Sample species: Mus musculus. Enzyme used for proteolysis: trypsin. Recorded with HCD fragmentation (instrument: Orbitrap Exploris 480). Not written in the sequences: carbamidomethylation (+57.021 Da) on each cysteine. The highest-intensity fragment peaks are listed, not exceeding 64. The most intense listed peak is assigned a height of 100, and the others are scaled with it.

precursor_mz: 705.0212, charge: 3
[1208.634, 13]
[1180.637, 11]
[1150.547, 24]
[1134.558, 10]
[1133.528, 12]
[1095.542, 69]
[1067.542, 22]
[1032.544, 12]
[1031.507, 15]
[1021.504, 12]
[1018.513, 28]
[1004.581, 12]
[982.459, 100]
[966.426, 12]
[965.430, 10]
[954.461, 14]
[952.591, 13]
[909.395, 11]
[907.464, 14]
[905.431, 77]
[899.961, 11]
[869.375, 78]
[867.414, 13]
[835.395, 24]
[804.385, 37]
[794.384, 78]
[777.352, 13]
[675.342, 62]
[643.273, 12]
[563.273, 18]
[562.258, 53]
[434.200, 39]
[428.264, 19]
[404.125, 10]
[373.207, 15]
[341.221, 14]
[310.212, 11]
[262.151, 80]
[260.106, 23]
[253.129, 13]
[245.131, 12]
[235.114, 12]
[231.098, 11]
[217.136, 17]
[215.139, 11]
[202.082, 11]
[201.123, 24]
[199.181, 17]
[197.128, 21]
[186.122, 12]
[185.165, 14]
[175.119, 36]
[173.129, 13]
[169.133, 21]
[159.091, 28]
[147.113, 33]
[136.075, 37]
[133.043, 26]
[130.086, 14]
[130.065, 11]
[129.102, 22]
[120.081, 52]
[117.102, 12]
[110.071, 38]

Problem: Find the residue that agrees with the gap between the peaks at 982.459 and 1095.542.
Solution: gap=113.083; residue=leucine or isoleucine (L/I); residue mass=113.084

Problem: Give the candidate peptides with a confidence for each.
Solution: (+42.01)-ASNPDRGEILLTELQGDSR
Match probability: 99%

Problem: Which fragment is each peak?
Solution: {"y1": 175.119, "internal LT-H2O": 197.128, "internal SN": 202.082, "internal LT": 215.139, "internal TE": 231.098, "y2": 262.151, "y4": 434.200, "y5": 562.258, "y6": 675.342, "y7": 804.385, "b8": 869.375, "y16(2+)": 899.961, "y8": 905.431, "a9": 954.461, "b9-NH3": 965.430, "b9-NH3+i": 966.426, "b9": 982.459, "y9": 1018.513, "a10": 1067.542, "b10": 1095.542, "a11": 1180.637, "b11": 1208.634}

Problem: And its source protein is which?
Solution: Serine/threonine-protein kinase N2 (Pkn2, Q8BWW9), residues 2 to 20.

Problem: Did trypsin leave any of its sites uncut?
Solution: Total missed: 1 (after R6).

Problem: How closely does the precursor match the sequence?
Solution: The mass error is -1.4 ppm, as the calculated m/z is 705.0222.